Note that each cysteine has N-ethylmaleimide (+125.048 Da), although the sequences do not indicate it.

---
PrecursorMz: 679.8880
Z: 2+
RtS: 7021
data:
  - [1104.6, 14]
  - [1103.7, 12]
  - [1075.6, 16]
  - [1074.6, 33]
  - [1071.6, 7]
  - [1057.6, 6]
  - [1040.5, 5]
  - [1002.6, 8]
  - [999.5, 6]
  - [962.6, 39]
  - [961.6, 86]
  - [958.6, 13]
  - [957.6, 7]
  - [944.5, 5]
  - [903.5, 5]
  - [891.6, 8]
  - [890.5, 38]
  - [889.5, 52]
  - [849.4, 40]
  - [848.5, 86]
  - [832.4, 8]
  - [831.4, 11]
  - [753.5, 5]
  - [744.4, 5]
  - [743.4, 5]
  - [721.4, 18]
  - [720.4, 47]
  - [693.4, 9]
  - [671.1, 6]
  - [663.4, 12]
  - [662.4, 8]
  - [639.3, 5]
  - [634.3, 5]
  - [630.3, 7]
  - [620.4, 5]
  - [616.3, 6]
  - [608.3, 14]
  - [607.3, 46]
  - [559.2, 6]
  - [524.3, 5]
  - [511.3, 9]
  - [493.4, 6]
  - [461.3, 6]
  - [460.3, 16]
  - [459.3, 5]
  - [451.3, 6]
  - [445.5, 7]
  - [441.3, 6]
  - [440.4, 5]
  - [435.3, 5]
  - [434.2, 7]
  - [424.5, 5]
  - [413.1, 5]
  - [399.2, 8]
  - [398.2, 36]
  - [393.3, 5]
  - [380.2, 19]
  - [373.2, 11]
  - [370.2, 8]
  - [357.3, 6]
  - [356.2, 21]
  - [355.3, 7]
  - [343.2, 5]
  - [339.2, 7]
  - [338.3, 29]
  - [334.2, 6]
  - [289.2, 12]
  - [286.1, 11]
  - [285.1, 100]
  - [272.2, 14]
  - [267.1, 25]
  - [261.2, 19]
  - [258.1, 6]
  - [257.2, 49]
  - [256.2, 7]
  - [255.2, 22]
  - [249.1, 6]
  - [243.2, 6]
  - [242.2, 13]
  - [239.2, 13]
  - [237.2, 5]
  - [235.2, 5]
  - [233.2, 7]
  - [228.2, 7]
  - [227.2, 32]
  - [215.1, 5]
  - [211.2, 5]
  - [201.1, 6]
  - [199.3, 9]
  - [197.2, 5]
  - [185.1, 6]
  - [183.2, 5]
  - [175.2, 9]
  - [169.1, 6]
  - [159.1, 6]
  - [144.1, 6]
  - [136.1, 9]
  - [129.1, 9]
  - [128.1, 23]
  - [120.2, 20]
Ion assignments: 175.2 is y1 +R | 272.2 is y2 +P | 373.2 is y3 +T | 460.3 is y4 +S | 607.3 is y5 +F | 720.4 is y6 +I | 848.5 is y7 +Q | 961.6 is y8 +I | 1074.6 is y9 +L | 285.1 is b2 +(+42.01)-EL | 398.2 is b3 +L | 511.3 is b4 +I | 639.3 is b5 +Q | 255.2 is y2-NH3 | 355.3 is y3-H2O | 356.2 is y3-NH3 | 831.4 is y7-NH3 | 944.5 is y8-NH3 | 1057.6 is y9-NH3 | 267.1 is b2-H2O | 380.2 is b3-H2O | 493.4 is b4-H2O | 144.1 is a1 | 257.2 is a2 | 370.2 is a3 | 958.6 is a8 | 120.2 is imm. F | 357.3 is y3-NH3 13C | 399.2 is b3 13C | 461.3 is y4 13C | 608.3 is y5 13C | 721.4 is y6 13C | 849.4 is y7 13C | 962.6 is y8 13C | 1075.6 is y9 13C
Shortlist:
- (+42.01)-ELLIQIFSTPR	fair
Neutral mass: 1357.761 Da

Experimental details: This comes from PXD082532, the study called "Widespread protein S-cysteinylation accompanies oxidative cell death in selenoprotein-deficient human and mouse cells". The study's record names Homo sapiens and Mus musculus. Peptides were produced with trypsin as the protease. MS2 spectra: HCD, acquired on Orbitrap Fusion Lumos. MS2 resolution: low (0.5 m/z tolerance).